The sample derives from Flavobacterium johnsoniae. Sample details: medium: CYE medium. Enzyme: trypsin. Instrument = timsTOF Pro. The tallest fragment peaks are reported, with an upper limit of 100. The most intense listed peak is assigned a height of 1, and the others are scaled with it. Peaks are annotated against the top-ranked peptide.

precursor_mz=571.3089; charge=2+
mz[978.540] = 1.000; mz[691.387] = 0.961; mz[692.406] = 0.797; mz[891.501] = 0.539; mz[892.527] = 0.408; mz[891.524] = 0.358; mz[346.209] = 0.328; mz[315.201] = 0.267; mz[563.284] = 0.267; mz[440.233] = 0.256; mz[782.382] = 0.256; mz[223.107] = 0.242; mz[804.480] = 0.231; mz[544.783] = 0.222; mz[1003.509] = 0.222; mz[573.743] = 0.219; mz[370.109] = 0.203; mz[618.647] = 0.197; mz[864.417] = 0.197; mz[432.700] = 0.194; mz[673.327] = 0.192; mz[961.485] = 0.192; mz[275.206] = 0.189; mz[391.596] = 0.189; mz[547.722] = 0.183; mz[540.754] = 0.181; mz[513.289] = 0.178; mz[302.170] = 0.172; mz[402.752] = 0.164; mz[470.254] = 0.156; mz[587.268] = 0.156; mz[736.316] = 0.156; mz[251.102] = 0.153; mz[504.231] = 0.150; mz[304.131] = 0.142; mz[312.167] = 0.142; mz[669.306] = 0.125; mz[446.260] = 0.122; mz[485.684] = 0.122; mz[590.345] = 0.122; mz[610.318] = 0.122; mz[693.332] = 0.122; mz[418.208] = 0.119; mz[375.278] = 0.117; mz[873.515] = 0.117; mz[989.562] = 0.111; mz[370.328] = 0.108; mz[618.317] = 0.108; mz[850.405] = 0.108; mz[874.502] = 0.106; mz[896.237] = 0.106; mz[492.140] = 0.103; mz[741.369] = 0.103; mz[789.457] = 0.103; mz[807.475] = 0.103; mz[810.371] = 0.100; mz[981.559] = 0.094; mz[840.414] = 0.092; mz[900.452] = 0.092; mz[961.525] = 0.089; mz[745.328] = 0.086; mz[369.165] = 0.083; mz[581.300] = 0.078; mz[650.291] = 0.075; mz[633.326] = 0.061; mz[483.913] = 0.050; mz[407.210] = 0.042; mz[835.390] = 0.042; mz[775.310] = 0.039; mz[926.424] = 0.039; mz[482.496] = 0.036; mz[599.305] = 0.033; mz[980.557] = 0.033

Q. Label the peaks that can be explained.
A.
a(2)	223.107
b(2)	251.102
y(2)	275.206
internal SIT	302.170
y(6)(2+)	346.209
y(7)(2+)	402.752
y(8)(2+)	446.260
y(5)	590.345
y(6)	691.387
y(7)	804.480
y(8)-H2O	873.515
y(8)-NH3	874.502
y(8)	891.524
y(8) 13C	892.527
y(9)-NH3	961.525
y(9)	978.540

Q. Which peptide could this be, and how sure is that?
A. YSSITDTVKK
Estimated confidence: high

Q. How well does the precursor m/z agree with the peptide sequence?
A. The mass error is +0.5 ppm, as the calculated m/z is 571.3086.

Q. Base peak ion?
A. mz=978.540; ion=y(9); description=the last 9 residues (SSITDTVKK), charge 1+

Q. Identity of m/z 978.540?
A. That peak, m/z 978.540, is y(9): the last 9 residues (SSITDTVKK), charge 1+.

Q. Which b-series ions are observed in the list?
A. b2.